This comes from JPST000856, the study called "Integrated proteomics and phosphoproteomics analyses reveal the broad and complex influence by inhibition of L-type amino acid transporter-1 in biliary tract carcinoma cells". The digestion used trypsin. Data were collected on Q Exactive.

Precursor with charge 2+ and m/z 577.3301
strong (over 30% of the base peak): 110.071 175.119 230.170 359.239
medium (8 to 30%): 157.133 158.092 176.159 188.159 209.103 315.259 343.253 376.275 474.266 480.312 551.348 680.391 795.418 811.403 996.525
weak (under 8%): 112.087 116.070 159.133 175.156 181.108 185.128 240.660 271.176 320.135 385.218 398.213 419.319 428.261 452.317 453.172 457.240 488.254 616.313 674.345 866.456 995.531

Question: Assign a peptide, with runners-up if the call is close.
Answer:
1. (tmt)-IHAEN(deam)AIR, confident

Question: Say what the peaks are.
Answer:
ion	m/z
imm H	110.071
imm R-NH3	112.087
internal-AI-CO	157.133
y1-NH3	158.092
y1	175.119
internal-HA-CO	181.108
internal-AI	185.128
internal-HA	209.103
cleaved tag	230.170
y2-NH3	271.176
a1	315.259
b1	343.253
y3	359.239
b5^2	398.213
a2	452.317
internal-HAEN(deam)	453.172
y4-NH3	457.240
y4	474.266
b2	480.312
b3	551.348
y6	674.345
b4	680.391
b5	795.418
y7	811.403
b6	866.456

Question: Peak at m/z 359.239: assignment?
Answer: For m/z 359.239, the assignment is y3: the last 3 residues (AIR), charge 1+.

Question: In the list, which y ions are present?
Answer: y1, y3, y4, y6 and y7.

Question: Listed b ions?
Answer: b1, b2, b3, b4, b5 and b6.